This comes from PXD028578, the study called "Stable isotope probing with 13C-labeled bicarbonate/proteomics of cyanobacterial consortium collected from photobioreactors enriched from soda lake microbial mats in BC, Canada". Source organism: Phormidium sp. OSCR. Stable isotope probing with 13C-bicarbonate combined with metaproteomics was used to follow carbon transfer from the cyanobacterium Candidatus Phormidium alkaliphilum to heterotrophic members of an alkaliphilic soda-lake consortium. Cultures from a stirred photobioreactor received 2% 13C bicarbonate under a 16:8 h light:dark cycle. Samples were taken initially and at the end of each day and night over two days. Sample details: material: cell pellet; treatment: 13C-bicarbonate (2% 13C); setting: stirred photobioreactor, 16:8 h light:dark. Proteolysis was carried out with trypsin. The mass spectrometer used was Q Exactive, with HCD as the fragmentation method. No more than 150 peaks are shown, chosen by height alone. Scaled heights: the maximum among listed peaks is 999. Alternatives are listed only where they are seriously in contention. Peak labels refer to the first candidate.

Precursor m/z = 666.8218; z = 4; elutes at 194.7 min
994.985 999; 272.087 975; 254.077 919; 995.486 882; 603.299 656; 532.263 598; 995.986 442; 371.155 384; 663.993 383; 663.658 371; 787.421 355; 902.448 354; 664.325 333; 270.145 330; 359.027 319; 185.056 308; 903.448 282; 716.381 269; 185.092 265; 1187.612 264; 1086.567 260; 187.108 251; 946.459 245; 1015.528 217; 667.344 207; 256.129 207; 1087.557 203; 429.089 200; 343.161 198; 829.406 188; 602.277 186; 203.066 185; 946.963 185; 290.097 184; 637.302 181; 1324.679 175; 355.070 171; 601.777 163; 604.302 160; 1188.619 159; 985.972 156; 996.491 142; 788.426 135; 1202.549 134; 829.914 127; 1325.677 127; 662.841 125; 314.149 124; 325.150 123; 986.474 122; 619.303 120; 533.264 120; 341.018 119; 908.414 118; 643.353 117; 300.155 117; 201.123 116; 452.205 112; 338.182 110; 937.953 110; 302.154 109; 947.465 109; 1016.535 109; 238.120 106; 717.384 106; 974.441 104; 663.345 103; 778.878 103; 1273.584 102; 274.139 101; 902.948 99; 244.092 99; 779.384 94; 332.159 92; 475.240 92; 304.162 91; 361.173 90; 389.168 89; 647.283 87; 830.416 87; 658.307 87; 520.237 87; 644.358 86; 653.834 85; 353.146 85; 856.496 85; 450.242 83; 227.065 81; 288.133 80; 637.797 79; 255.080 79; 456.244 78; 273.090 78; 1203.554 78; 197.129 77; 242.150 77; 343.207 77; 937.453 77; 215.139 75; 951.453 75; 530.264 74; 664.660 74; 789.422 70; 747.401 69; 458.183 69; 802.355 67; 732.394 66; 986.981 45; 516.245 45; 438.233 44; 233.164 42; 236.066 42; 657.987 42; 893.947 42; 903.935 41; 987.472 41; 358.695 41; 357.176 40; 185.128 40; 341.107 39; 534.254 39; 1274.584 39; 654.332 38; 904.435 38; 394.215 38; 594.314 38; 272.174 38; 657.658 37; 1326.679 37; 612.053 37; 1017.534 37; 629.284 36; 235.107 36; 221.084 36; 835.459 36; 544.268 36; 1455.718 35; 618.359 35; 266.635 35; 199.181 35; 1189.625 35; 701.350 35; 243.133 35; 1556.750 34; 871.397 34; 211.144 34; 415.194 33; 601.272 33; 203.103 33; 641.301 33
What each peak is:
- 185.056: b(2)-H2O
- 185.092: int. PS
- 185.128: int. AL
- 187.108: int. SV
- 201.123: int. SL
- 203.066: b(2)
- 203.103: int. TT
- 211.144: int. LP
- 235.107: int. SF
- 238.120: y(3)++
- 242.150: int. LAG
- 256.129: int. SSV-H2O
- 266.635: y(4)++
- 272.087: b(3)-H2O
- 273.090: b(3)-H2O M+1
- 274.139: int. SSV
- 290.097: b(3)
- 300.155: int. ALD
- 302.154: y(5)++
- 314.149: int. PSF-H2O
- 332.159: int. PSF
- 338.182: y(2)
- 358.695: y(6)++
- 361.173: a(4)
- 371.155: b(4)-H2O
- 389.168: b(4)
- 394.215: y(7)++
- 458.183: b(5)-H2O
- 475.240: y(3)
- 532.263: y(4)
- 533.264: y(4) M+1
- 534.254: int. PSFTT
- 594.314: y(11)++
- 603.299: y(5)
- 604.302: y(5) M+1
- 653.834: y(12)-H2O++
- 654.332: y(12)-H2O++ M+1
- 658.307: b(7)-H2O
- 662.841: y(12)++
- 663.345: y(12)++ M+1
- 663.658: y(18)+++
- 663.993: y(18)+++ M+1
- 664.325: y(18)+++ M+2
- 664.660: y(18)+++ M+3
- 701.350: y(19)+++
- 716.381: y(6)
- 717.384: y(6) M+1
- 778.878: y(14)++
- 779.384: y(14)++ M+1
- 787.421: y(7)
- 788.426: y(7) M+1
- 789.422: y(7) M+2
- 829.406: y(15)++
- 829.914: y(15)++ M+1
- 830.416: y(15)++ M+2
- 893.947: y(16)-H2O++
- 902.448: y(8)
- 903.448: y(8) M+1
- 937.453: y(17)-H2O++
- 937.953: y(17)-NH3++
- 946.459: y(17)++
- 946.963: y(17)++ M+1
- 947.465: y(17)++ M+2
- 985.972: y(18)-H2O++
- 986.474: y(18)-H2O++ M+1
- 986.981: y(18)-H2O++ M+2
- 994.985: y(18)++
- 995.486: y(18)++ M+1
- 995.986: y(18)++ M+2
- 996.491: y(18)++ M+3
- 1015.528: y(9)
- 1016.535: y(9) M+1
- 1017.534: y(9) M+2
- 1086.567: y(10)
- 1187.612: y(11)
- 1188.619: y(11) M+1
- 1189.625: y(11) M+2
- 1324.679: y(12)
- 1325.677: y(12) M+1
- 1326.679: y(12) M+2
- 1455.718: y(13)
- 1556.750: y(14)
Likeliest peptide: DSSVSSLPSFTTMHTALDALAGHYR - confident
Mods: none; Elemental formula: C115H178N32O39S; Precursor error: -2.6 ppm; Bond coverage: 20 of 24; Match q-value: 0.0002; Observed mass: 2663.258 Da; Residues whose order the peaks leave open: D1-S2, S9-F10, Y24-R25